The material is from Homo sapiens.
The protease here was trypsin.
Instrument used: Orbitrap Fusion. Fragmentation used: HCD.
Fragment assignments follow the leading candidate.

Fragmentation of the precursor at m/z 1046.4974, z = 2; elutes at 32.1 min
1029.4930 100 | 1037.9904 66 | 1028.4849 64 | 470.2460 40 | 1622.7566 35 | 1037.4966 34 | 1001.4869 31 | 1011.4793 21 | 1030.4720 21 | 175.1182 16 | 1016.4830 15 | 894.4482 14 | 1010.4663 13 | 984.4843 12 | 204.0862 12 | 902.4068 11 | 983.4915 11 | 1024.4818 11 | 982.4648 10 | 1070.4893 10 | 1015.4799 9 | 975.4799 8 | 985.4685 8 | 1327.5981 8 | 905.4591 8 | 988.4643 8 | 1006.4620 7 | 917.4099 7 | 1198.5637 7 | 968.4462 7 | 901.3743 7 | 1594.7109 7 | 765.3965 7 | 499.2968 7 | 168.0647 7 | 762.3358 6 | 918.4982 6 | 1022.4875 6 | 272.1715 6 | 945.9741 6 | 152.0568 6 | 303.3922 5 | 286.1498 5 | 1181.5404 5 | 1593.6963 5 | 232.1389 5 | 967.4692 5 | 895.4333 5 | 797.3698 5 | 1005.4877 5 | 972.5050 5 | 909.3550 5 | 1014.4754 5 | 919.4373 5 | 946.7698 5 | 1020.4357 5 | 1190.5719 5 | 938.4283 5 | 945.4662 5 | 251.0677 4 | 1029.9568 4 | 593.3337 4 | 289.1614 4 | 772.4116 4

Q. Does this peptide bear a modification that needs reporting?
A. No, nothing to report.

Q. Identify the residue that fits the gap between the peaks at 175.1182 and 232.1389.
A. The peaks are 57.0207 apart, matching glycine (G) with residue mass 57.0215.

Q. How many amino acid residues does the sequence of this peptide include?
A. Length: 19 residues.

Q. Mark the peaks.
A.
y1 175.1182
y2 232.1389
y4 470.2460
b5 499.2968
b7 765.3965
y14 2+ 797.3698
b8 894.4482
y8 902.4068
y17 2+ 967.4692
b9-NH3 1005.4877
b9 1022.4875
precursor-H2O 2+ 1037.4966
precursor-NH3 2+ 1037.9904
y10 1070.4893
y11-NH3 1181.5404
b11 1190.5719
y11 1198.5637
y12 1327.5981
y14 1593.6963
y14 13C 1594.7109
b15 1622.7566

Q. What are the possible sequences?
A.
  ASALRHEEQPAPGYDTHGR (prob. 99%)